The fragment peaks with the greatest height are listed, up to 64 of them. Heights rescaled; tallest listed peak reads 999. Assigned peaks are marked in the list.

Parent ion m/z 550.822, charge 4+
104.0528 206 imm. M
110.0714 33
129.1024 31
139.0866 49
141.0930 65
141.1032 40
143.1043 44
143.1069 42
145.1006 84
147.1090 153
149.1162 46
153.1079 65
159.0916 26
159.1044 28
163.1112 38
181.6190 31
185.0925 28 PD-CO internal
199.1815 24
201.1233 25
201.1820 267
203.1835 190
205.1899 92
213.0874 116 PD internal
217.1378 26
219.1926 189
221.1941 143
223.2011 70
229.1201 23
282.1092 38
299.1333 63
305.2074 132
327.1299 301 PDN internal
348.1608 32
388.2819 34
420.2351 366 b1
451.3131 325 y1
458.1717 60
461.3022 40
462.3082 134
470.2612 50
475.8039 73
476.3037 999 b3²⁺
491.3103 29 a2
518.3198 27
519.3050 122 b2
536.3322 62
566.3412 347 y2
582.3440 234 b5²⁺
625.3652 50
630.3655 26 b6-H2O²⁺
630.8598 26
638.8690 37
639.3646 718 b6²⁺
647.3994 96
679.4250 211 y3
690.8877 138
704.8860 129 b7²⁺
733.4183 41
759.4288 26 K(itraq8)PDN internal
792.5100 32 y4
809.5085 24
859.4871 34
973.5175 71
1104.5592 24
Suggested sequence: (itraq8)-DVK(itraq8)PDNMLLDK(itraq8)
Est. probability: 99%
Formula: C76[13C]21H166N23[15N]3O28S
Explained intensity: 58%
Bonds covered: 9 of 10
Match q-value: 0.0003
Measured neutral mass: 2199.259 Da

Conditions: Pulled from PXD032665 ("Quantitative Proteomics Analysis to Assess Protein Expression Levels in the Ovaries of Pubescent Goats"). Organism: Capra hircus. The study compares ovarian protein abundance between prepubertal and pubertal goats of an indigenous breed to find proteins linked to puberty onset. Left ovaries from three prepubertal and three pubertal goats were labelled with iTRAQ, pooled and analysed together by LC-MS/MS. The sample: strain: Anhui white goat; material: ovary; itraq mix: prepubertal and pubertal ovaries. The digest was prepared with trypsin. The instrument was Q Exactive HF.